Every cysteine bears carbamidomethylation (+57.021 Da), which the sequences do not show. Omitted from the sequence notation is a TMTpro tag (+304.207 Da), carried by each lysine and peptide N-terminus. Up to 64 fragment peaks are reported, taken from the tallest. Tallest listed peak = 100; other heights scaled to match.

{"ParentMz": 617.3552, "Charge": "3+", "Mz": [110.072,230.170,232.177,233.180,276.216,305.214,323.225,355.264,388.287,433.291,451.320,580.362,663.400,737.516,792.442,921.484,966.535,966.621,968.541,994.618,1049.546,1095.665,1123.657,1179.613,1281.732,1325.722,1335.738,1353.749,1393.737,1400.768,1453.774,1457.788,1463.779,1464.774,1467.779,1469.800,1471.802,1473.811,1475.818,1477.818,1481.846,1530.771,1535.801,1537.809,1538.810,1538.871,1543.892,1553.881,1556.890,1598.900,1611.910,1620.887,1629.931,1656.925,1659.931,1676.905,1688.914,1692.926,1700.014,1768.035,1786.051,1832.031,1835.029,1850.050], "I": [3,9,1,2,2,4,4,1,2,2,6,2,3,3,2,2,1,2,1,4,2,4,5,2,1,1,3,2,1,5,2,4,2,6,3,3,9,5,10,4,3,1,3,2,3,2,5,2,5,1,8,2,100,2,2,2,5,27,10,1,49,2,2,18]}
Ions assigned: 451.320 (y1) | 580.362 (y2) | 737.516 (b1) | 433.291 (b2^2) | 994.618 (b3) | 1123.657 (b4) | 663.400 (y3-CH4SO) | 792.442 (y4-CH4SO) | 921.484 (y5-CH4SO) | 1049.546 (y6-CH4SO) | 1335.738 (b6-CH4SO) | 966.621 (a3) | 1095.665 (a4) | 1850.050 (p) | 305.214 (cleaved tag)
Peptide: KQEEM[+15.9949]EK, probability 0.80; KQEEEM[+15.9949]K, probability 0.10

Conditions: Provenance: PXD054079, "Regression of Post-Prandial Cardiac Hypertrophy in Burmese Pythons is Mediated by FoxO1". Taxon: Python bivittatus. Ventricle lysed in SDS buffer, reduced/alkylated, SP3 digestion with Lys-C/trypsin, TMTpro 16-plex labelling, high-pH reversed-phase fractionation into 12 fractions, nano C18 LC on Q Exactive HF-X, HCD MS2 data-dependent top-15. Recorded for this sample: material: heart ventricle tissue; mixed: pooled feeding timepoints (TMT multiplex). The proteins had been digested by trypsin. The experiment used Q Exactive HF-X as its mass spectrometer. Charge deconvolution was applied to those fragments whose charge was readable.